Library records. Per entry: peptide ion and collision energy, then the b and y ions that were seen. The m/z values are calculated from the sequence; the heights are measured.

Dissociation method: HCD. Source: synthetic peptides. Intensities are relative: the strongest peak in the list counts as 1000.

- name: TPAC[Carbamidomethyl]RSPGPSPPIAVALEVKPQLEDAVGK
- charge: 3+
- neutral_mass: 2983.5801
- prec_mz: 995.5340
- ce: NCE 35
147.1128;148 <y(1)>
199.1077;139 <b(2)>
204.1343;540 <y(2)>
270.1448;113 <b(3)>
303.2027;181 <y(3)>
374.2398;202 <y(4)>
489.2667;61 <y(5)>
506.2375;81 <b(10)++>
542.8035;63 <y(10)++>
554.7639;242 <b(11)++>
603.2902;429 <b(12)++>
618.3093;53 <y(6)>
659.8323;331 <b(13)++>
673.3086;193 <b(6)>
695.3508;670 <b(14)++>
731.3934;135 <y(7)>
744.8850;470 <b(15)++>
780.4036;499 <b(16)++>
827.3829;161 <b(8)>
836.9456;81 <b(17)++>
901.4669;125 <b(18)++>
956.5048;1000 <y(9)>
1011.4677;662 <b(10)>
1084.5997;263 <y(10)>
1183.6681;177 <y(11)>
1312.7107;170 <y(12)>
1318.6572;82 <b(13)>
1389.6943;149 <b(14)>
1425.7948;151 <y(13)>
1496.8319;125 <y(14)>
END

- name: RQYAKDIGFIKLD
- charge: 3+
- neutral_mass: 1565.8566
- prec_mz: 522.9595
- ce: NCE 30
134.0448;132 <y(1)>
247.1288;388 <y(2)>
285.1670;84 <b(2)>
324.1848;23 <b(5)++>
375.2238;350 <y(3)>
381.6983;1000 <b(6)++>
403.2445;36 <y(7)++>
438.2403;498 <b(7)++>
448.2303;141 <b(3)>
466.7511;56 <b(8)++>
488.3079;112 <y(4)>
519.2674;501 <b(4)>
540.2853;140 <b(9)++>
596.8273;235 <b(10)++>
635.3763;121 <y(5)>
647.3624;321 <b(5)>
660.8748;426 <b(11)++>
692.3978;523 <y(6)>
717.4168;122 <b(12)++>
762.3893;339 <b(6)>
805.4818;118 <y(7)>
875.4734;41 <b(7)>
920.5088;84 <y(8)>
932.4948;41 <b(8)>
1079.5632;44 <b(9)>
1192.6473;38 <b(10)>
END

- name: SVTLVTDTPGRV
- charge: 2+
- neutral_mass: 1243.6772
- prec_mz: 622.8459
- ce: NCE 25
187.1077;246 <b(2)>
274.1874;8 <y(2)>
288.1554;409 <b(3)>
331.2088;16 <y(3)>
373.1956;7 <y(7)++>
401.2395;454 <b(4)>
422.7298;60 <y(8)++>
428.2616;311 <y(4)>
479.2718;27 <y(9)++>
500.3079;229 <b(5)>
529.3093;249 <y(5)>
529.7957;165 <y(10)++>
564.3064;17 <b(11)++>
579.3299;4 <y(11)++>
601.3555;47 <b(6)>
644.3362;263 <y(6)>
716.3825;14 <b(7)>
745.3839;1000 <y(7)>
817.4302;27 <b(8)>
844.4523;480 <y(8)>
914.4829;2 <b(9)>
957.5364;119 <y(9)>
1058.5841;151 <y(10)>
END